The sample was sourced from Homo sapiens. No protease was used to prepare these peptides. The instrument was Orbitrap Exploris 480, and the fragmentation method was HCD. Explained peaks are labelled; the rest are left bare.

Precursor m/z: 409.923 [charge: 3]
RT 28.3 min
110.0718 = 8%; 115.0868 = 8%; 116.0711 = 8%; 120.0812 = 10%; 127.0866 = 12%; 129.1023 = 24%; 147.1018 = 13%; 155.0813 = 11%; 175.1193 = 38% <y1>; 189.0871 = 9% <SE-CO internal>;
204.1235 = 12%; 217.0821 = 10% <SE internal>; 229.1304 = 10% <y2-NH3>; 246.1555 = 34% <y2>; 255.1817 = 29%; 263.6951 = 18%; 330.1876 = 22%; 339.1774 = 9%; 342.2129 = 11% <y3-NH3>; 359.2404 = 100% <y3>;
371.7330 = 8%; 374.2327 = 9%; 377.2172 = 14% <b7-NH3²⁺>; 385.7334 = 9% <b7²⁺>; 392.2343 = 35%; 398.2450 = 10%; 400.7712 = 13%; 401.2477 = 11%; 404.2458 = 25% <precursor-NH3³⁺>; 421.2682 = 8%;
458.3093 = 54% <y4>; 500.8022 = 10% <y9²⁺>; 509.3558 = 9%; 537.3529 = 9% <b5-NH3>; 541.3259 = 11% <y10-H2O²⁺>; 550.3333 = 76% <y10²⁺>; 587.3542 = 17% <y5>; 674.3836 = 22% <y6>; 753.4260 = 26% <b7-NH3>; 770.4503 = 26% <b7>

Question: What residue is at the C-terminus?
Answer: Arginine, written R.

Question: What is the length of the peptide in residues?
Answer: The peptide is 11 residues long.

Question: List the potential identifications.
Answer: KVRGISEVLAR (confident)

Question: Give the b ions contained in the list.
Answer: b7.

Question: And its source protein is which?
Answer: Mitofusin-2 (MFN2, O95140), residues 84 to 94.

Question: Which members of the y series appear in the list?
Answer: y1, y2, y3, y4, y5, y6, y9 and y10.

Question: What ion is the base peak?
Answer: m/z 359.2404 represents y3, namely the last 3 residues (LAR), charge 1+.